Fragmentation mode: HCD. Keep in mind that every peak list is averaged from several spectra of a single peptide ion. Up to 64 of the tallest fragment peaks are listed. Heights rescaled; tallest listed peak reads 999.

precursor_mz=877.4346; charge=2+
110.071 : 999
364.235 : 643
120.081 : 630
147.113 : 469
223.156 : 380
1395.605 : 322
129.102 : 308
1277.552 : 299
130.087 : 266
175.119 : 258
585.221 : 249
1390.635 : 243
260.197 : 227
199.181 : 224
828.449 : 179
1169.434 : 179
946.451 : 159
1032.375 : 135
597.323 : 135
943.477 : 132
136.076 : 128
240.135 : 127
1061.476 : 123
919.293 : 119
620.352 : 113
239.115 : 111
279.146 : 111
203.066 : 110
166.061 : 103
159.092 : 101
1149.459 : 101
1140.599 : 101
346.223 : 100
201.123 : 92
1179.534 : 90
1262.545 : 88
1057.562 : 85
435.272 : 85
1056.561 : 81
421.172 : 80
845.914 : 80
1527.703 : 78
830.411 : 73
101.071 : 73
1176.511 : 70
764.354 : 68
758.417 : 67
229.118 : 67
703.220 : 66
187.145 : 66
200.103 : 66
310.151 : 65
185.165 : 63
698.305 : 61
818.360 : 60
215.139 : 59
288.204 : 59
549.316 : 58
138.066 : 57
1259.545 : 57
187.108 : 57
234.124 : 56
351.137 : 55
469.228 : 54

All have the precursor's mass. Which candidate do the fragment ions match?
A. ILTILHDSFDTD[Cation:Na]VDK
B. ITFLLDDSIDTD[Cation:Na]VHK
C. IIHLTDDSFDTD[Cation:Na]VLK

Select C (IIHLTDDSFDTD[Cation:Na]VLK). Matching b and y ions: 3 for A, 2 for B and 13 for C.

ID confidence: 0.99
Peak labels: 147.113 y1, 260.197 y2, 597.323 y5, 946.451 y8, 1061.476 y9, 1176.511 y10, 1277.552 y11, 1390.635 y12, 1527.703 y13, 764.354 y13++, 364.235 b3, 1395.605 b12, 698.305 b12++, 129.102 y1-H2O, 130.087 y1-NH3, 1259.545 y11-H2O, 346.223 b3-H2O, 199.181 a2, 187.145 int LT-CO, 203.066 int DS, 215.139 int LT, 110.071 imm. H, 120.081 imm. F